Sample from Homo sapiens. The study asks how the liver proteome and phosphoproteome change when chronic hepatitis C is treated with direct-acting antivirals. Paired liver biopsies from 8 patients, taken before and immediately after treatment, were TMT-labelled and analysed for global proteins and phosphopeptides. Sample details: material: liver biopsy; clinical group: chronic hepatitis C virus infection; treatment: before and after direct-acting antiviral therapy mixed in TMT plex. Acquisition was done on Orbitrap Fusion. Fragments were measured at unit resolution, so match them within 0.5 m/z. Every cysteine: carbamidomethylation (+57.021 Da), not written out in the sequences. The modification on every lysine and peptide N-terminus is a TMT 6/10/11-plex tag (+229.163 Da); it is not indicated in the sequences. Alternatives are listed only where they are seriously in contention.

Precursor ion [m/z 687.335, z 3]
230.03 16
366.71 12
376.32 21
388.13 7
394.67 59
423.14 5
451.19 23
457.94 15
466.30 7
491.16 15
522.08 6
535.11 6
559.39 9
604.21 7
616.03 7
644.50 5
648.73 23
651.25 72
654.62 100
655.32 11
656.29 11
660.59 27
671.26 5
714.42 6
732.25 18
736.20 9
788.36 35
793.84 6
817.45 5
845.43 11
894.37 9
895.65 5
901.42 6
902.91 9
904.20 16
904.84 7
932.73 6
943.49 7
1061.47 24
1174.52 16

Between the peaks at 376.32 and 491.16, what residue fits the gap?
It works out to 114.84, which fits aspartate (D) (residue mass 115.03).

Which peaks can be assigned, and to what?
366.71 b5-H3PO4++ | 376.32 y1+ | 388.13 b2+ | 394.67 y4++ | 423.14 b6-H3PO4++ | 451.19 y5++ | 491.16 y2+ | 535.11 b3+ | 559.39 y7++ | 604.21 b4-H3PO4+ | 616.03 y8++ | 651.25 y3+ | 654.62 precursor-H3PO4+++ | 656.29 b10-H3PO4++ | 714.42 y10-H3PO4++ | 732.25 b5-H3PO4+ | 736.20 b11-H3PO4++ | 788.36 y4+ | 793.84 b12-H3PO4++ | 845.43 b6-H3PO4+ | 901.42 y5+ | 943.49 b6+ | 1061.47 b8-H3PO4+ | 1174.52 b9-H3PO4+

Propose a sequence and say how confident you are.
* GTFS[Phospho]QLSELHCDK (high)

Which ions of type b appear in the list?
b2, b3 and b6.

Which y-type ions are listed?
y1, y2, y3, y4, y5, y7 and y8.